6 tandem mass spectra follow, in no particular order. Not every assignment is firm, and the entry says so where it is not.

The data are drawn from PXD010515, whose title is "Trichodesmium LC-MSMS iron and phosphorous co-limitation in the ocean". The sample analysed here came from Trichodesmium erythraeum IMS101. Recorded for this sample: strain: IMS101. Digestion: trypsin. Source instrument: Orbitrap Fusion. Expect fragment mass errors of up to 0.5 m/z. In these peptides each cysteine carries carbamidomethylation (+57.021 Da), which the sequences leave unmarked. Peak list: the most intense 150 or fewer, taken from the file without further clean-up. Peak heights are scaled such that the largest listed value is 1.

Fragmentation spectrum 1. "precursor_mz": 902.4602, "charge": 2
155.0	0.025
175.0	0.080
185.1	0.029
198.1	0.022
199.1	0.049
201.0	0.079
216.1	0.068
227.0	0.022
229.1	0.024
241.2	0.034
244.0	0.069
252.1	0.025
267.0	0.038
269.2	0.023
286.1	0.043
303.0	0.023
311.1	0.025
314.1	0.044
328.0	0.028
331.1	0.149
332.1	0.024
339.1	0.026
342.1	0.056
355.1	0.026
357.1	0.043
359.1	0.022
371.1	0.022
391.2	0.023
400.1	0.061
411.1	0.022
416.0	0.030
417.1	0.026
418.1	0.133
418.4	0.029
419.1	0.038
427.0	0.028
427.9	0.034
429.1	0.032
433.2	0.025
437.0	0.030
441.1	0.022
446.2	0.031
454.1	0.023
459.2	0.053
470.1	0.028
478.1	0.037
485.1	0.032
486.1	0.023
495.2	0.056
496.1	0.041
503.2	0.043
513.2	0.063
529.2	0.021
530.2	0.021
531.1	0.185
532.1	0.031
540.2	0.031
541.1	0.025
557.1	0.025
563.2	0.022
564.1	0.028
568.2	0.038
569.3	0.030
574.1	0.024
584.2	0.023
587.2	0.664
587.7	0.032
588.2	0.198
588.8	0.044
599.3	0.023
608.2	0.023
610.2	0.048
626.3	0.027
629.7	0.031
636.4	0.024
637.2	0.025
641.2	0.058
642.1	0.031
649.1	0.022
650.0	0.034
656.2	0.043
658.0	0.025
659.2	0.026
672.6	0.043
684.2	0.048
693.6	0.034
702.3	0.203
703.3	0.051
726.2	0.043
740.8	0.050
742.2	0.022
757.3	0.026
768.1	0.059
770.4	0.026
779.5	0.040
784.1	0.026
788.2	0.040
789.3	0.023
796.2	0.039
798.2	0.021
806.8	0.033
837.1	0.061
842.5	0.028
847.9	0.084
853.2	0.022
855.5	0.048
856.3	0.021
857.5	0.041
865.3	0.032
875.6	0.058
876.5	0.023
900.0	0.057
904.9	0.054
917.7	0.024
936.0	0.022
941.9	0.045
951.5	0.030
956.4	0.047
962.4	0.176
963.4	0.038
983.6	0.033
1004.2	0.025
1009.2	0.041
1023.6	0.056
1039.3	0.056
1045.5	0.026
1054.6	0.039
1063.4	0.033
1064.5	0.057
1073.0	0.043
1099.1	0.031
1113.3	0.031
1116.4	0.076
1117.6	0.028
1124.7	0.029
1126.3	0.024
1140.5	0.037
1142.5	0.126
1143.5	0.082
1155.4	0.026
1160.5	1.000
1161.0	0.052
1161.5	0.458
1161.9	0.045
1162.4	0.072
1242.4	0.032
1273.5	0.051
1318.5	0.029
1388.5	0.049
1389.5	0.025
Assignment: LSSQDIPTPYN(+0.98)GLLER - strong, 90%
Precursor error: +0.4 ppm
Assigned peaks:
1160.5: y10
587.2: y5
702.3: y6
531.1: b5
962.4: y8
1142.5: y10-H2O
175.0: y1
201.0: b2
400.1: y3-NH3
703.3: y6 13C
286.1: y2-H2O
963.4: y8 13C
1063.4: y9
865.3: y7
532.1: b5 13C
1045.5: y9-H2O
530.2: y4

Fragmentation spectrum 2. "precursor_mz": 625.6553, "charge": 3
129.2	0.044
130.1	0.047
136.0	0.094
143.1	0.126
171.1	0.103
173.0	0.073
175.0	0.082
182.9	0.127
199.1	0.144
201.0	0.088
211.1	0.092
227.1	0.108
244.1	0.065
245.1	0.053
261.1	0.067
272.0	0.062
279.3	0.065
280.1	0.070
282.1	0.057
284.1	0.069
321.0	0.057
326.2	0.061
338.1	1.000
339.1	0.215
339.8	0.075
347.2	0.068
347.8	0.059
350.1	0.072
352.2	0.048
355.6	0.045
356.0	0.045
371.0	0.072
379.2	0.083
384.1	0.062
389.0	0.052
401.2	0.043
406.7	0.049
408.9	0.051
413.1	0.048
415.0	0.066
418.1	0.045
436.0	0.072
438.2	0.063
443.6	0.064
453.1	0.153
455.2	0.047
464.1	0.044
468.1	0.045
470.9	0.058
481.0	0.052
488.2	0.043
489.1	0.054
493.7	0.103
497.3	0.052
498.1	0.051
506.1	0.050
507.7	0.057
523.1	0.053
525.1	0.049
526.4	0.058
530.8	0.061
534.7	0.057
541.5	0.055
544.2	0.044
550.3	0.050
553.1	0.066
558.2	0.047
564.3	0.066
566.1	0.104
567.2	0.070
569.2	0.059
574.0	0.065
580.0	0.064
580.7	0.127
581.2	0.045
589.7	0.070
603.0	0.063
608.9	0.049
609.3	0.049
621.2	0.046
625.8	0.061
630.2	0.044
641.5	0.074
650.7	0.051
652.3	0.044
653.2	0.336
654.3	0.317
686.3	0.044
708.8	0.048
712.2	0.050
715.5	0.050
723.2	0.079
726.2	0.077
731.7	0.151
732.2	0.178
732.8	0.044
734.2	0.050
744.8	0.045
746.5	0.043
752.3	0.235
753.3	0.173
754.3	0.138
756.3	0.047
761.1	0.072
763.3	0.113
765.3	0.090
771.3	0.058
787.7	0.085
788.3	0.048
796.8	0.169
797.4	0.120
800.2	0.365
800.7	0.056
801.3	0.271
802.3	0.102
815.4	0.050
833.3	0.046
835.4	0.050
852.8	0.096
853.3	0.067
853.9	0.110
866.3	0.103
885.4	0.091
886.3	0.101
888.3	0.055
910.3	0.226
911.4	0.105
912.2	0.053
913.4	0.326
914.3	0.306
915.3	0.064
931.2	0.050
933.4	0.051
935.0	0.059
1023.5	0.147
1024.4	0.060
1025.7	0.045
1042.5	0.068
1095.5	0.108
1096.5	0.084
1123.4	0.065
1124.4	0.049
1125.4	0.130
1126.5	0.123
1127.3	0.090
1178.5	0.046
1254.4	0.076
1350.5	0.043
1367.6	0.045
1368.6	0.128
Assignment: GIIEYSDLPLVSIDYR and a sodium ion in place of a proton (+21.982 Da), position not fixed by the fragments - strong, 90%
Assigned peaks:
338.1: y2
800.2: b7
653.2: y5
913.4: b8
752.3: y6
732.2: y12^2+
796.8: y13^2+
453.1: y3
143.1: a2
227.1: y3^2+
566.1: y4
171.1: b2
852.8: y14^2+
136.0: immonium Y
175.0: y1
284.1: b3
1123.4: b10
1124.4: b10 13C
413.1: b4
558.2: b5-H2O

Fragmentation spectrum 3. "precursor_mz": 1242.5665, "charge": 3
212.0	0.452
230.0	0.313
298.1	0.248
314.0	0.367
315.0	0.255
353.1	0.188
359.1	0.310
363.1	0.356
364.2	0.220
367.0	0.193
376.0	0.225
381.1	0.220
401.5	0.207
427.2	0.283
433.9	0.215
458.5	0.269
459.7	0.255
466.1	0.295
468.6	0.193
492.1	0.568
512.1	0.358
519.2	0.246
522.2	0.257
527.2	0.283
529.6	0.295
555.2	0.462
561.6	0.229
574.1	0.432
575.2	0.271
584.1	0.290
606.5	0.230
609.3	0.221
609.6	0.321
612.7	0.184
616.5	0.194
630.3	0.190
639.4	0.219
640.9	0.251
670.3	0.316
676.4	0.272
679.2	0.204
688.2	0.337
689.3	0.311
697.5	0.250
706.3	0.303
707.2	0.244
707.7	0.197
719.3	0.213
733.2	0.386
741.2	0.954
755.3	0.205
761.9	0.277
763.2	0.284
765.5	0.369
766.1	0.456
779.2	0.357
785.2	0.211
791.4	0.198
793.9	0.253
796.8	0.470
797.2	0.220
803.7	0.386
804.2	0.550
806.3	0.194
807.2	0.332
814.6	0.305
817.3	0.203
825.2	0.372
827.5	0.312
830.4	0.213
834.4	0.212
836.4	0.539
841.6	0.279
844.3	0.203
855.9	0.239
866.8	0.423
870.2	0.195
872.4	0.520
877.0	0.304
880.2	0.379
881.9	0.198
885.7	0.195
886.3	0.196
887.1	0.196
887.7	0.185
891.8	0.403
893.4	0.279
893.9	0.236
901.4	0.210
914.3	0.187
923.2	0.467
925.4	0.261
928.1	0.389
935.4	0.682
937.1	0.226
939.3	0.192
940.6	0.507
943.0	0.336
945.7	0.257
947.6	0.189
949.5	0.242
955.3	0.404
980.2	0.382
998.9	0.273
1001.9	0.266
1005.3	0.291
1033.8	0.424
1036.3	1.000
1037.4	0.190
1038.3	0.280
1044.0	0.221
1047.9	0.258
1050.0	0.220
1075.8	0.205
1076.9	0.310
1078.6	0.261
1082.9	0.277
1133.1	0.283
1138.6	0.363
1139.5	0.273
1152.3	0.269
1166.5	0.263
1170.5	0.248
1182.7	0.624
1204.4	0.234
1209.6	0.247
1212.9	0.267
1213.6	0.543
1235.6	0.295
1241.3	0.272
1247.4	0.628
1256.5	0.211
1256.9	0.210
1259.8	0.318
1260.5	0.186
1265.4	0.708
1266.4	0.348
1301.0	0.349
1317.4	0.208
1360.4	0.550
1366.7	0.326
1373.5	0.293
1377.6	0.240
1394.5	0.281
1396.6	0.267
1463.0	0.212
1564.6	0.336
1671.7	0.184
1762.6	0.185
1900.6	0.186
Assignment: SPEIQADVDSQTSSEVSVDENLETQTQTDVESEK isolated at M+1 - strong, 85%
Assigned peaks:
1036.3: y9
741.2: b7
1265.4: y11
935.4: y8
492.1: y4
555.2: b5
955.3: b9
314.0: b3
363.1: y3
1266.4: y11 13C
807.2: y7
706.3: y6
527.2: a5
427.2: b4
1394.5: y12
1170.5: b11
1075.8: y19^2+
1037.4: y9 13C

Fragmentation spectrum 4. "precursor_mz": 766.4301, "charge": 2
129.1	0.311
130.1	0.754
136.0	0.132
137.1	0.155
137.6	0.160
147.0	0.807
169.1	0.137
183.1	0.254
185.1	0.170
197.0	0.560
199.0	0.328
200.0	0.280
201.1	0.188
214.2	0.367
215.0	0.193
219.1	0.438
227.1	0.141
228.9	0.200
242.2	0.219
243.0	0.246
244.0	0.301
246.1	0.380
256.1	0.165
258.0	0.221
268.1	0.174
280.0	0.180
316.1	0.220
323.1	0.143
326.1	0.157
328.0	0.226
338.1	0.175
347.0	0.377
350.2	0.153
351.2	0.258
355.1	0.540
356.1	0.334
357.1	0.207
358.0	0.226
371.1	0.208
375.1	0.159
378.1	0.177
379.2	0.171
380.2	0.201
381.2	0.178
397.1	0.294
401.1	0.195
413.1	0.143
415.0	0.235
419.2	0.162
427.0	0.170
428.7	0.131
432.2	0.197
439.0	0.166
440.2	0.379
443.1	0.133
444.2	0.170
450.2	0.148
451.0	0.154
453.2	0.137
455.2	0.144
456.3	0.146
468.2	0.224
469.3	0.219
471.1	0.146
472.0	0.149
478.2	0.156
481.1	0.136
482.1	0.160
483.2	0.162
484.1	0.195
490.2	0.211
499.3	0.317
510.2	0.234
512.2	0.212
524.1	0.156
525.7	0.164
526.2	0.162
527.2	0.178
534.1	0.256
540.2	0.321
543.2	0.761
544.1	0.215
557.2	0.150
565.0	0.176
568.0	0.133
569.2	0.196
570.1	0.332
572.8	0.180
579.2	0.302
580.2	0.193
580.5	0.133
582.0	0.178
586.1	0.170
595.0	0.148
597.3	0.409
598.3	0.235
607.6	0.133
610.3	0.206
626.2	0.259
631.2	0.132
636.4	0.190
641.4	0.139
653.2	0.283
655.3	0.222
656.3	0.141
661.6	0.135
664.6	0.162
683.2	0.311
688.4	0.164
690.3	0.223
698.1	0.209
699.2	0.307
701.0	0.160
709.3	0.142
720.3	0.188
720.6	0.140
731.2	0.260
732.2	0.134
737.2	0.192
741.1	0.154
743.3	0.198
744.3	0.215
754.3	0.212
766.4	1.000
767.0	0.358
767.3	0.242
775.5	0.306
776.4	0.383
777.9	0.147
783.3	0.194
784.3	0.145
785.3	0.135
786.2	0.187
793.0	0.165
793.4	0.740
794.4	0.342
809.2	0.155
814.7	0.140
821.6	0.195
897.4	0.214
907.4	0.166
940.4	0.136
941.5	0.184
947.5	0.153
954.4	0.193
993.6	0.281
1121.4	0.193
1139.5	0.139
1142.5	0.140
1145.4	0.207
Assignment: QILIEPVFAQFVQ - very strong, 99%
Precursor error: +0.7 ppm
Assigned peaks:
147.0: y1
793.4: b7
355.1: b3
597.3: b5
246.1: y2
214.2: a2
794.4: b7 13C
129.1: y1-H2O
468.2: b4
242.2: b2
569.2: a5
338.1: b3-NH3
375.1: y3-H2O
450.2: b4-H2O
1139.5: b10
940.4: b8

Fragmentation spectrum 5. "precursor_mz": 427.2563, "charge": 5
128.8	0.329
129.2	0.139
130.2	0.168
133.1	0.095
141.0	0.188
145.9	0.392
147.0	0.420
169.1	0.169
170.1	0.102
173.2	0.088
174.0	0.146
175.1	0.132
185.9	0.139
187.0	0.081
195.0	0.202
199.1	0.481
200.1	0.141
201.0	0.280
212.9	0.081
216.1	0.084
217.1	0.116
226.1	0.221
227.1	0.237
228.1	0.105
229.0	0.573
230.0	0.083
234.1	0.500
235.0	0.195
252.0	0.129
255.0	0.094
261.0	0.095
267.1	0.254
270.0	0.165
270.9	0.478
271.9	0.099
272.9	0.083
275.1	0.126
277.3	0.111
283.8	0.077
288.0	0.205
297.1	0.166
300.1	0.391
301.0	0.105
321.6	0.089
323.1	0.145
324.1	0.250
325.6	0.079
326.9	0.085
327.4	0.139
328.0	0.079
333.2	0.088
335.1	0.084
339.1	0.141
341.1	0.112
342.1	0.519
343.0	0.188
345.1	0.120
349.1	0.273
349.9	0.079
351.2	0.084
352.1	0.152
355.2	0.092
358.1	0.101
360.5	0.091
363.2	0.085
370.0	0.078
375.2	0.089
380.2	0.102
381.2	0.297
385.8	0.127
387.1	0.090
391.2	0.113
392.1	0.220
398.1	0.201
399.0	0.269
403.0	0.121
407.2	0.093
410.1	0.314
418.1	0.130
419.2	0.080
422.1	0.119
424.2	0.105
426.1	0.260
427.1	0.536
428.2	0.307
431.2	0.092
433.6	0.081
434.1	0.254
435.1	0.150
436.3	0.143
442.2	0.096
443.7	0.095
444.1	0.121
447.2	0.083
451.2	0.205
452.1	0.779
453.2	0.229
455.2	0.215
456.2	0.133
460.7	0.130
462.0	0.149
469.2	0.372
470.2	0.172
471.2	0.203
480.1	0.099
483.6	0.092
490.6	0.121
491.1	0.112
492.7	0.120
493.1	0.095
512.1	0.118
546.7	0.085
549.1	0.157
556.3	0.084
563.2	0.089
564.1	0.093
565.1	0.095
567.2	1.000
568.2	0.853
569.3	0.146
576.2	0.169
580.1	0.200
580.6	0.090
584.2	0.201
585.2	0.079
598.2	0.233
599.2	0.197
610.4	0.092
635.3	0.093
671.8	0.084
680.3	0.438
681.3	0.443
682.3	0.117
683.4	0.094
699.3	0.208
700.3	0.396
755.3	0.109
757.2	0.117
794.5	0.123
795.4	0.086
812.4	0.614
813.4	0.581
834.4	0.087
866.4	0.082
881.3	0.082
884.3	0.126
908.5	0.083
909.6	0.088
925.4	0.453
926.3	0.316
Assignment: LIDILNKDLIPATLEHGKK isolated at M+1 - very strong, 99%
Assigned peaks:
812.4: y7
342.1: b3
199.1: a2
925.4: b8
147.0: y1
469.2: y4
926.3: b8 13C
324.1: b3-H2O
227.1: b2
598.2: y5
455.2: b4
275.1: y2
908.5: b8-NH3

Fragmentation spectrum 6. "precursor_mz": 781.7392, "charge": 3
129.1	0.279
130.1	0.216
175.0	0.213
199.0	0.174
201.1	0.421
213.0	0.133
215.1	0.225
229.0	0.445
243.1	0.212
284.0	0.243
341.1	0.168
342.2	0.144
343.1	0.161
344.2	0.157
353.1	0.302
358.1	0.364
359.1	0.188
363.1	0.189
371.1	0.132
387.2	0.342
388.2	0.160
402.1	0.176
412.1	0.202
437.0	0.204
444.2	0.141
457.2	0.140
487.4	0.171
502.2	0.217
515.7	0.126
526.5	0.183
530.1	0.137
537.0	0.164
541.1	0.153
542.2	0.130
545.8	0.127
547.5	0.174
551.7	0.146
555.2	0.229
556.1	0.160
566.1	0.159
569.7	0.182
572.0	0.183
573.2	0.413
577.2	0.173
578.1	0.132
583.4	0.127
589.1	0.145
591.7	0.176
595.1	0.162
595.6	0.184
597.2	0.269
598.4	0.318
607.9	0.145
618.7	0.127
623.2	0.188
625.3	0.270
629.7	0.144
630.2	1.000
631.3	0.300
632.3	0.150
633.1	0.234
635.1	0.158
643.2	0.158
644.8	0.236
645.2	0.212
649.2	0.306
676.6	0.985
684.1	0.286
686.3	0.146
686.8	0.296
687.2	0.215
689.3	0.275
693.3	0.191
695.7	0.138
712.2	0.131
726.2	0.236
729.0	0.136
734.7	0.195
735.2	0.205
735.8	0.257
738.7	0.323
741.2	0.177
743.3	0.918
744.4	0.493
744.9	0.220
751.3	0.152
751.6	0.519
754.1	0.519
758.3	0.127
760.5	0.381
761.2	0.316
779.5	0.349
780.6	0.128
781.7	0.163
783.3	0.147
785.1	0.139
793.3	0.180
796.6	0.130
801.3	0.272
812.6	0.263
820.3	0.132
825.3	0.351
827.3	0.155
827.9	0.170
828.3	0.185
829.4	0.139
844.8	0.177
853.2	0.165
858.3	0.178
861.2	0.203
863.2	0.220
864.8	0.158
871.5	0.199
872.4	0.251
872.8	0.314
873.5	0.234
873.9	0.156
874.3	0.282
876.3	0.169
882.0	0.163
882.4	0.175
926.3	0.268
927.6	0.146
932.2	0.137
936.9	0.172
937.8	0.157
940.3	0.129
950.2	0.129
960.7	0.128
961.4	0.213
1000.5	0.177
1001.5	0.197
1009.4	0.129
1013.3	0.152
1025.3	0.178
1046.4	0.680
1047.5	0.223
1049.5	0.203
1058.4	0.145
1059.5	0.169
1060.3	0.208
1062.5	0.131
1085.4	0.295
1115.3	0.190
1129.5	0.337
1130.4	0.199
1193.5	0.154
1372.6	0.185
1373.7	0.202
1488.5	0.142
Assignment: VEELKGSLN(+0.98)NEEEKIGADIVR - weak, 50%; alternatively VEELKGSLNN(+0.98)EEEKIGADIVR - weak, 40%
Assigned peaks (first sequence):
630.2: y6
743.3: y7 or b7
229.0: b2
201.1: a2
573.2: y5
358.1: b3
387.2: y3
1129.5: y10
872.8: y16^2+
631.3: y6 13C
686.8: y12^2+
1085.4: b10
801.3: y14^2+ or b14^2+
726.2: b7-NH3 or y7-NH3
555.2: y5-H2O
502.2: y4
175.0: y1
871.5: y8
1130.4: y10 13C
1372.6: y12
1000.5: y9
936.9: y17^2+
607.9: b11^2+
629.7: y11^2+